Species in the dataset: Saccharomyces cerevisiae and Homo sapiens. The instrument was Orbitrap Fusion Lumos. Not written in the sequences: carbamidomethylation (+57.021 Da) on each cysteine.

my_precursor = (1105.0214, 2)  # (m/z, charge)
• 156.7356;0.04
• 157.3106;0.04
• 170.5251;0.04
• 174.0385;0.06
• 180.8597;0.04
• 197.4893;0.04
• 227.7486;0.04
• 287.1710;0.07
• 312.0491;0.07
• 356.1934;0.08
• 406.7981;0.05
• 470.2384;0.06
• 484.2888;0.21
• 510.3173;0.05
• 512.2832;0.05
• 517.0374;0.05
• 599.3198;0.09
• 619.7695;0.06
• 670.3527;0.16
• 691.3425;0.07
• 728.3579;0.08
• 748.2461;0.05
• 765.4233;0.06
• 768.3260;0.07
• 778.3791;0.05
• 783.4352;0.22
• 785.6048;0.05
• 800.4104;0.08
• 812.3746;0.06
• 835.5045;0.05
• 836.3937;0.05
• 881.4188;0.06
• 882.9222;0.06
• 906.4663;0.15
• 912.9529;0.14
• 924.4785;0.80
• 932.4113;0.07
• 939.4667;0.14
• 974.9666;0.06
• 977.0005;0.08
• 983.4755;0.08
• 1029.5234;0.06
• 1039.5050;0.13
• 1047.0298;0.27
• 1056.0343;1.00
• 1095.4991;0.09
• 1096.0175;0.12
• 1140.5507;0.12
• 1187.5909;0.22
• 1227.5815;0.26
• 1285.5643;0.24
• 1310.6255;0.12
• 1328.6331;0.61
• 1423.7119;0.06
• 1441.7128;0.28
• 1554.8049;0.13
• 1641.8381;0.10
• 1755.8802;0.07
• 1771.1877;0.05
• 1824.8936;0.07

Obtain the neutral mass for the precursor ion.
In daltons, 2208.028, from (m/z − 1.00728) × 2.

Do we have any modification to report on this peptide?
Yes, the peptide bears phosphorylation on S4.

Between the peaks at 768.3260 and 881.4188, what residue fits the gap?
Observed difference: 113.0928. Matching residue: leucine or isoleucine (L/I). Residue mass: 113.0841.

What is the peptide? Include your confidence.
ASKS[Phospho]NSLITSTDPVEDHISK (high)

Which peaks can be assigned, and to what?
{"1056.0343": "precursor-H3PO4++", "924.4785": "y8", "1328.6331": "y12", "1441.7128": "y13", "1227.5815": "y11", "1285.5643": "b12", "1187.5909": "b12-H3PO4", "783.4352": "b8-H3PO4", "484.2888": "y4", "670.3527": "b7-H3PO4", "906.4663": "y8-H2O", "939.4667": "b18-H3PO4++", "912.9529": "y17-H3PO4++", "1039.5050": "y9", "1554.8049": "y14", "1310.6255": "y12-H2O", "1096.0175": "precursor-H2O++", "1140.5507": "y10", "1641.8381": "y15", "599.3198": "y5", "728.3579": "y6", "356.1934": "b4-H3PO4", "977.0005": "y18-H3PO4++", "1824.8936": "y17-H3PO4", "1755.8802": "y16", "287.1710": "b3", "768.3260": "b7", "691.3425": "PVEDHI internal", "1423.7119": "y13-H2O", "881.4188": "b8", "470.2384": "b5-H3PO4", "882.9222": "b17-H3PO4++"}

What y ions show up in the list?
y4, y5, y6, y8, y9, y10, y11, y12, y13, y14, y15 and y16.

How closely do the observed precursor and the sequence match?
The error is -1.3 ppm, given a calculated m/z of 1105.0228.

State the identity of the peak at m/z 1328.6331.
At m/z 1328.6331 the ion is y12, which denotes the last 12 residues (TSTDPVEDHISK), charge 1+.